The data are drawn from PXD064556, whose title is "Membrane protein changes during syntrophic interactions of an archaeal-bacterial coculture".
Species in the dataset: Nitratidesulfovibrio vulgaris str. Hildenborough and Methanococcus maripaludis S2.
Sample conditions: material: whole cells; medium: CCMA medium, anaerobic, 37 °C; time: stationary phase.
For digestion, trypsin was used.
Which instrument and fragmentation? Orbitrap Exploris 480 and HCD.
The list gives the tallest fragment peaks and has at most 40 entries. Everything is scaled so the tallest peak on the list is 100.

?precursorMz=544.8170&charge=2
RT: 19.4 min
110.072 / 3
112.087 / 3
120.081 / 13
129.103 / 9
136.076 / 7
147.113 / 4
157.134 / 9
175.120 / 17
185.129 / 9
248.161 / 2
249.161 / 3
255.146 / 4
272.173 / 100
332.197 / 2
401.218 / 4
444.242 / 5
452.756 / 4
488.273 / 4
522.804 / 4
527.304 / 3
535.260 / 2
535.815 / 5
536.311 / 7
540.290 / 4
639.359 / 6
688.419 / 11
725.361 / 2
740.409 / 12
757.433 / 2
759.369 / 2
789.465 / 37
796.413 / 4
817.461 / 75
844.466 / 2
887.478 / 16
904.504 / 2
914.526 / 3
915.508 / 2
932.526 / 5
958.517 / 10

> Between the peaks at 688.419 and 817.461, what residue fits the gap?
The gap amounts to 129.042; the matching residue is glutamate (E) at residue mass 129.043.

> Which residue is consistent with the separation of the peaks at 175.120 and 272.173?
With a residue mass of 97.053, proline (P) matches the gap of 97.053.

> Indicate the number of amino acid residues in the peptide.
It has 9 residues.

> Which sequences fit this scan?
LAFTVREPR
Certainty: 99%
Alternatives: nothing close

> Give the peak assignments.
y2 at 272.17 | b7 at 817.46 | a7 at 789.47 | y1 at 175.12 | y7-NH3 at 887.48 | immonium F at 120.08 | y6-NH3 at 740.41 | b6 at 688.42 | y8-NH3 at 958.52 | b2 at 185.13 | a2 at 157.13 | y5-NH3 at 639.36 | parent-H2O^2 at 535.82 | y7-NH3^2 at 444.24 | y4-NH3 at 540.29 | y8^2 at 488.27 | y2-NH3 at 255.15 | y7^2 at 452.76 | y3 at 401.22 | immonium R-NH3 at 112.09 | y6 at 757.43 | b3 at 332.20 | y7 at 904.50

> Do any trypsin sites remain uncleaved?
Missed sites: 1, after R6.

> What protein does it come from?
Aldehyde dehydrogenase (NADP) family protein (DVU_3294, Q725Y0, Nitratidesulfovibrio vulgaris), residues 120 to 128.

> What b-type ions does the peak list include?
b2, b3, b6 and b7.

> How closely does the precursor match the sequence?
The calculated value is m/z 544.8142, and the resulting error is +5.2 ppm.